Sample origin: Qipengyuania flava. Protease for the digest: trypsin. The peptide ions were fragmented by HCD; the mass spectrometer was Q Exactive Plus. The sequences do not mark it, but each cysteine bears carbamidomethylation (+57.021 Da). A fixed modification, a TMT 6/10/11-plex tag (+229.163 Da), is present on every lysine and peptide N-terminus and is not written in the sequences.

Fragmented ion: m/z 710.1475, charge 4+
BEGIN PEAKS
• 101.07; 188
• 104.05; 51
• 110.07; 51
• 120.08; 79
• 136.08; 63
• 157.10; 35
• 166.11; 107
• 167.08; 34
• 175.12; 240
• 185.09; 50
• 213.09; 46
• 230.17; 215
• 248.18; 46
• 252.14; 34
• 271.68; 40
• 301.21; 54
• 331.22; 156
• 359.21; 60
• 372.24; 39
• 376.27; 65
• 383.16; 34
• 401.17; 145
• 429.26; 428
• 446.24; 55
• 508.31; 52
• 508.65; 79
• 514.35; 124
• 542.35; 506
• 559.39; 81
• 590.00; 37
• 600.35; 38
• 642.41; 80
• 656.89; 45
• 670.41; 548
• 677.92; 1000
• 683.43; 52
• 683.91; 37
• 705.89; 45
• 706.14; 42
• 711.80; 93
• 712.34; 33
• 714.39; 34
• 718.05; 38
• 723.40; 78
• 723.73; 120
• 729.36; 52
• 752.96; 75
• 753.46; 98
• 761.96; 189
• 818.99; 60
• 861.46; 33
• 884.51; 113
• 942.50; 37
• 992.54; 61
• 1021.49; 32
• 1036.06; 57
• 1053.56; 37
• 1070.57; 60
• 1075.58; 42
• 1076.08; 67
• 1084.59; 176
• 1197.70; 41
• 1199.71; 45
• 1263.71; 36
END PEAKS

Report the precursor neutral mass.
Computed: 2836.561 Da. Method: (m/z − 1.00728) × 4.

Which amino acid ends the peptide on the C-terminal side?
That is arginine (R).

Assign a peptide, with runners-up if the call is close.
AAGLQPSTDMNPLLLKPEGDRR
Estimated confidence: 99%
Also possible: n/a

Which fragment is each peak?
m/z 101.07: immonium Q
m/z 104.05: immonium M
m/z 157.10: PS-CO internal
m/z 166.11: y(2) 2+
m/z 167.08: PS-H2O internal
m/z 175.12: y(1)
m/z 185.09: PS internal
m/z 230.17: whole tag
m/z 252.14: y(4) 2+
m/z 301.21: b(1)
m/z 331.22: y(2)
m/z 372.24: b(2)
m/z 401.17: PSTD internal
m/z 429.26: b(3)
m/z 446.24: y(3)
m/z 508.31: y(11) 3+
m/z 508.65: y(11) 3+ M+1
m/z 514.35: a(4)
m/z 542.35: b(4)
m/z 590.00: y(13) 3+
m/z 600.35: y(8) 2+
m/z 642.41: a(5)
m/z 656.89: y(9) 2+
m/z 670.41: b(5)
m/z 705.89: parent-NH3 4+
m/z 706.14: parent-NH3 4+ M+1
m/z 712.34: y(6)-NH3
m/z 723.40: y(17) 3+
m/z 723.73: y(17) 3+ M+1
m/z 729.36: y(6)
m/z 752.96: y(11)-H2O 2+
m/z 753.46: y(11)-NH3 2+
m/z 761.96: y(11) 2+
m/z 818.99: y(12) 2+
m/z 884.51: y(13) 2+
m/z 992.54: y(15) 2+
m/z 1036.06: y(16) 2+
m/z 1070.57: b(9)
m/z 1075.58: y(17)-H2O 2+
m/z 1076.08: y(17)-NH3 2+
m/z 1084.59: y(17) 2+
m/z 1199.71: y(8)

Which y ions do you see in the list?
y1, y2, y3, y4, y6, y8, y9, y11, y12, y13, y15, y16 and y17.

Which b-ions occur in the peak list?
b1, b2, b3, b4, b5 and b9.

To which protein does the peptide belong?
Cobyric acid synthase (cobQ, A0A5P6N7C3), residues 66 to 87.